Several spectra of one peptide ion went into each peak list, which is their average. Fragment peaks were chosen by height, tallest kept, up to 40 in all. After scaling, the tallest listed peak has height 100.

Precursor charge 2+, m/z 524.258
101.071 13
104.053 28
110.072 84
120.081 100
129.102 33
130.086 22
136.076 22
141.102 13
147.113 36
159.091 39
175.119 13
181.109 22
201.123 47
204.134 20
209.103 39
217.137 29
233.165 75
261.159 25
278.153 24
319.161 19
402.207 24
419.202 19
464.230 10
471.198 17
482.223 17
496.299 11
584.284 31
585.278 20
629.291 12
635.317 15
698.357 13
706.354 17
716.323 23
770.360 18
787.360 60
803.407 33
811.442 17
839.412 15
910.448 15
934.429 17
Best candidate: HAFDLWMK
ID confidence: confident
From protein: Protein CbrA (cbrA, P31456)
Species: Escherichia coli
Order not fixed by the main ion series: F3-D4
Marked peaks: 104.05 [immonium M]; 110.07 [immonium H]; 120.08 [immonium F]; 129.10 [y_1-H2O]; 130.09 [y_1-NH3]; 147.11 [y_1]; 159.09 [immonium W]; 181.11 [a_2]; 209.10 [b_2]; 278.15 [y_2]; 464.23 [y_3]; 471.20 [b_4]; 584.28 [b_5]; 585.28 [b_5+i]; 770.36 [b_6]; 839.41 [y_6]; 910.45 [y_7]

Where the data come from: The sample material stems from Escherichia coli. Fragmentation was done with HCD.